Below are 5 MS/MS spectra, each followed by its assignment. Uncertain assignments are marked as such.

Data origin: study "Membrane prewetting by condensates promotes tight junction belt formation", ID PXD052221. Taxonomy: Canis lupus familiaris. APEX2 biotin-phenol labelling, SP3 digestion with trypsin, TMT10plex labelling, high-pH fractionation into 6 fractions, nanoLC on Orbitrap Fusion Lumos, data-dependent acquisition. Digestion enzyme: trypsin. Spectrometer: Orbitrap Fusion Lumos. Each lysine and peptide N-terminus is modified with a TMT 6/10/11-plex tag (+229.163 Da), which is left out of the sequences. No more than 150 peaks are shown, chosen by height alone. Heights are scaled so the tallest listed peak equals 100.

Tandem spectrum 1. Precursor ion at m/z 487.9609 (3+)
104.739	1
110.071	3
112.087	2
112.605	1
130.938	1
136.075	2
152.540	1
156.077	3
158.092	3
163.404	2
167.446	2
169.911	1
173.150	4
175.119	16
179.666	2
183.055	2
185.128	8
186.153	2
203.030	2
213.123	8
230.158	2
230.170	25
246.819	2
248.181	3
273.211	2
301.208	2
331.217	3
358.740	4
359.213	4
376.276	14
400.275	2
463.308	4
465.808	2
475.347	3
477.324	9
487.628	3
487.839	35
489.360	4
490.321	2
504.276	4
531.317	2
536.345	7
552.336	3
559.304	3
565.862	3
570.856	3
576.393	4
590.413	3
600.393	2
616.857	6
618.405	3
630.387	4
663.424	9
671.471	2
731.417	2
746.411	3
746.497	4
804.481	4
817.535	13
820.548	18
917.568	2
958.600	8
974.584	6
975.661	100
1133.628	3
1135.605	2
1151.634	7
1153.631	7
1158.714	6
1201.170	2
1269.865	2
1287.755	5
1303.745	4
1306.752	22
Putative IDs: {"EKLELSER": 0.80, "none of these": 0.20}
Labelled peaks: tag ion (230.17) | y1 (175.12) | b4 (958.60) | b5^2+ (536.35) | b6 (1158.71) | b7 (1287.76) | y4 (504.28) | b1 (359.21) | b2^2+ (358.74) | y1-NH3 (158.09) | y6 (746.41) | a1 (331.22) | y7^2+ (552.34) | b6-H2O^2+ (570.86) | imm(R-NH3) (112.09)

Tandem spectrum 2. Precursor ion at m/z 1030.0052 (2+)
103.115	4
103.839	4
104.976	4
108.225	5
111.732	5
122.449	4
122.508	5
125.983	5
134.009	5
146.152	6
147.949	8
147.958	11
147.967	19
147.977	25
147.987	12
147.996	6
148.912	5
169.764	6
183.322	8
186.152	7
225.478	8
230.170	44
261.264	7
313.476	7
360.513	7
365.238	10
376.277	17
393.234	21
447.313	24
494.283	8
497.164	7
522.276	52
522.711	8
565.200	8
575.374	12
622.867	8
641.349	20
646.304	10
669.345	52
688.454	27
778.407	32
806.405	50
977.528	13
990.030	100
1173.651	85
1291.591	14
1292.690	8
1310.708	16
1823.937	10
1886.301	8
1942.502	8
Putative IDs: no reliable match

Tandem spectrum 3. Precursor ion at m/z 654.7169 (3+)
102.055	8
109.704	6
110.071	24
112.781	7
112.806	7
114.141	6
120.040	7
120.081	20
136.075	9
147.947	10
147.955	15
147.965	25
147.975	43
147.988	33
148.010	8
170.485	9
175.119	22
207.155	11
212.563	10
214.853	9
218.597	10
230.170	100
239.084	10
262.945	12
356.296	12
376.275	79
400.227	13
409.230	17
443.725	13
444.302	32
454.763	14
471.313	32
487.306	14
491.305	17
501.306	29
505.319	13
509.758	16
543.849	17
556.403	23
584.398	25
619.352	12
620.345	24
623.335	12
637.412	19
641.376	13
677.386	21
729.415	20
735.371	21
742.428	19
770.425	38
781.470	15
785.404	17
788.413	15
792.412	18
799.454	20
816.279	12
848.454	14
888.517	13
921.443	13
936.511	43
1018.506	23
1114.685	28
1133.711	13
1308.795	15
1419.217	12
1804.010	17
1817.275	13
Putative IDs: no peptide assigned

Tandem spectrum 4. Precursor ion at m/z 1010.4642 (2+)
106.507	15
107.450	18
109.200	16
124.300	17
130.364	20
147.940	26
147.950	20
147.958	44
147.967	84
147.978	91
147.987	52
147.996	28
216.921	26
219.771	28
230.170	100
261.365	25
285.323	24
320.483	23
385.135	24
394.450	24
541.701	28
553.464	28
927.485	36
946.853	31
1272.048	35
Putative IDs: no reliable match

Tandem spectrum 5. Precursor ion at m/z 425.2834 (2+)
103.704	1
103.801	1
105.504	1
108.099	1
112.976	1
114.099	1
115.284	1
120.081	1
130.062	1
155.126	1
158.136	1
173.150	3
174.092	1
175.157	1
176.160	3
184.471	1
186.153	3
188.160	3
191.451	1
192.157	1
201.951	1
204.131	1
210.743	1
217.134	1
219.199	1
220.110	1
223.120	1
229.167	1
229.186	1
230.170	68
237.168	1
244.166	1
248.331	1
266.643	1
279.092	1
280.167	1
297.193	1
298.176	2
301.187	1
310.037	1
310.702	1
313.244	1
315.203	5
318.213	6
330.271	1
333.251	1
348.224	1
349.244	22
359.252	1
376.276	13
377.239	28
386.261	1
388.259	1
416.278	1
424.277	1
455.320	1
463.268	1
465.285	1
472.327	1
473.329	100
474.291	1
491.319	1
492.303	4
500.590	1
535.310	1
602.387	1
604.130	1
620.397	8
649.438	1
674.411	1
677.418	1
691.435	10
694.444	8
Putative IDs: no peptide assigned